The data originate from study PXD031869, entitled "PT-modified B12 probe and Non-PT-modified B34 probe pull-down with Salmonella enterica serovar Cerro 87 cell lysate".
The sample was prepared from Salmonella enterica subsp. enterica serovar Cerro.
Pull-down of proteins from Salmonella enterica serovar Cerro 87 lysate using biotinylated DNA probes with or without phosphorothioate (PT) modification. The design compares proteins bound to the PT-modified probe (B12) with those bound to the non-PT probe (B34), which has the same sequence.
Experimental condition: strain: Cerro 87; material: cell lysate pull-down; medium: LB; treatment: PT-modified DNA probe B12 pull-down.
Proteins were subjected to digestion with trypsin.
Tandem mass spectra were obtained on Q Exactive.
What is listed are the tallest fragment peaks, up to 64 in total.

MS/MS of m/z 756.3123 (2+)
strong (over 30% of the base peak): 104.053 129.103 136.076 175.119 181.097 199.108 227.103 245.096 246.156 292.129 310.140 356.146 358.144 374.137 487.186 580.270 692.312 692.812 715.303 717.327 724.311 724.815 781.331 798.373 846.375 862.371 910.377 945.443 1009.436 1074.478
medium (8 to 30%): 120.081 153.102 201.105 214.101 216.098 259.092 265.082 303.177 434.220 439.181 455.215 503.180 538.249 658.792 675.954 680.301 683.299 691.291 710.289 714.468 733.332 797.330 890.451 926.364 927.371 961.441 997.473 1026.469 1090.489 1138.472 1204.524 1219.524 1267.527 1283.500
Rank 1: M[+15.9949]PEEVEAM[+15.9949]EMQR - 95%; else M[+15.9949]PEEVEAMEM[+15.9949]QR - 5%
Positional isomers that this scan does not fully resolve.
Monoisotopic mass: 1510.6102 Da | Error: -0.1 ppm | Cleavages seen: 9 of 11 | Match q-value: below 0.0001 | Measured neutral mass: 1510.610 Da | Order taken from the database: M1-P2, M8-E9
Fragment annotation, taking the likeliest candidate:
104.053 → imm(M)
175.119 → y1
181.097 → b2-CH4SO
245.096 → b2
303.177 → y2
310.140 → b3-CH4SO
356.146 → int PEE
374.137 → b3
434.220 → y3
439.181 → b4-CH4SO
455.215 → int PEEV
503.180 → b4
538.249 → b5-CH4SO
710.289 → y5
724.311 → parent-CH4SO^2
724.815 → parent-CH4SO^2 M+1
781.331 → y6
846.375 → y7-CH4SO
910.377 → y7
945.443 → y8-CH4SO
1009.436 → y8
1138.472 → y9
1267.527 → y10